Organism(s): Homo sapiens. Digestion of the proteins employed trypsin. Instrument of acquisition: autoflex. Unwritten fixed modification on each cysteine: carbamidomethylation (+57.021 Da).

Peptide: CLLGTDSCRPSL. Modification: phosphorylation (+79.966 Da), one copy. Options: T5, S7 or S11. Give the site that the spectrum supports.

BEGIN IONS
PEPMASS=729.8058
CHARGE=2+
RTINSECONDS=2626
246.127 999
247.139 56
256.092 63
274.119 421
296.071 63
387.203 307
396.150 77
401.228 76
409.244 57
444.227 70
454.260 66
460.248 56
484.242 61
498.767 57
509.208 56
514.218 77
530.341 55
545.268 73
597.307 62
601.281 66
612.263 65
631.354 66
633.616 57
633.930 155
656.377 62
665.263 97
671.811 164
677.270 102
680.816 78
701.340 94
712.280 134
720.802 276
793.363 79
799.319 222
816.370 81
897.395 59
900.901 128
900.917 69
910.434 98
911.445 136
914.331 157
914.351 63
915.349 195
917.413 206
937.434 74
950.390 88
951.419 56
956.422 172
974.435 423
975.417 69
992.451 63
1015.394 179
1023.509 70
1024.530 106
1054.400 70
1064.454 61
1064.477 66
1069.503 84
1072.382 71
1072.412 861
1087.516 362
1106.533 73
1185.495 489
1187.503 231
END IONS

y3 at 396.150 and y5 at 712.280 can be matched with the modification on S11, but not with it on S7. What is seen for y3 at 396.150, y5 at 712.280 and y6 at 799.319 fits S11 and does not fit T5. The peptide is CLLGTDSCRPS[+79.9663]L; the site is S11.

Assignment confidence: 95%
Peak assignments:
  396.150 y3
  712.280 y5
  799.319 y6
  914.351 y7
  1015.394 y8
  1072.412 y9
  1185.495 y10
  274.119 b2
  387.203 b3
  444.227 b4
  545.268 b5
  701.340 y6-H3PO4
  816.370 y7-H3PO4
  917.413 y8-H3PO4
  974.435 y9-H3PO4
  1054.400 y9-H2O
  1087.516 y10-H3PO4
  246.127 a2
  680.816 prec-H3PO4 2+
  720.802 prec-H2O 2+